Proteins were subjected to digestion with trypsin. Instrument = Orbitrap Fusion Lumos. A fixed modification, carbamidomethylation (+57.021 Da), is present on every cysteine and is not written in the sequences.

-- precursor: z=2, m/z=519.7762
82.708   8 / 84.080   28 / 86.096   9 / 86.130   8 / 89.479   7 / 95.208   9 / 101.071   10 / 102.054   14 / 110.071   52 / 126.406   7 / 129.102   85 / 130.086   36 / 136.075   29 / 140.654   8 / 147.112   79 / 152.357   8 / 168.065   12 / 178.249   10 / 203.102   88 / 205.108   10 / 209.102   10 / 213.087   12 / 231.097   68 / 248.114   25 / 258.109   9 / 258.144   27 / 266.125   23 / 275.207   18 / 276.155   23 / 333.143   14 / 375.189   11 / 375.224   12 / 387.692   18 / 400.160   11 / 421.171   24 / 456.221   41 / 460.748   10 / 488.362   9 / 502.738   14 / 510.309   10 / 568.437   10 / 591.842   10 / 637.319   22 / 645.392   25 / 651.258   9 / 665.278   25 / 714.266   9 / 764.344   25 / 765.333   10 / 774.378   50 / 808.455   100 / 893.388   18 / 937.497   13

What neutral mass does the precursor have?
The value is 1037.538 Da, the product of (m/z − 1.00728) and 2.

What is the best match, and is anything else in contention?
{"TEYEQIKK": "very high"}

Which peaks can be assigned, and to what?
84.08 = imm K-NH3, 86.10 = imm L/I, 101.07 = imm Q, 102.05 = imm E, 129.10 = y1-H2O, 130.09 = y1-NH3, 136.08 = imm Y, 147.11 = y1, 203.10 = a2, 213.09 = b2-H2O, 231.10 = b2, 258.11 = int EQ, 275.21 = y2, 421.17 = int YEQ, 645.39 = y5, 651.26 = b5, 764.34 = b6, 808.46 = y6, 937.50 = y7
Apparently also in the isolation window: GAHHFDVEK [z=2] - 266.13 = b3, 276.16 = y2, 375.22 = y3, 637.32 = y5, 665.28 = b6, 774.38 = y6, 893.39 = b8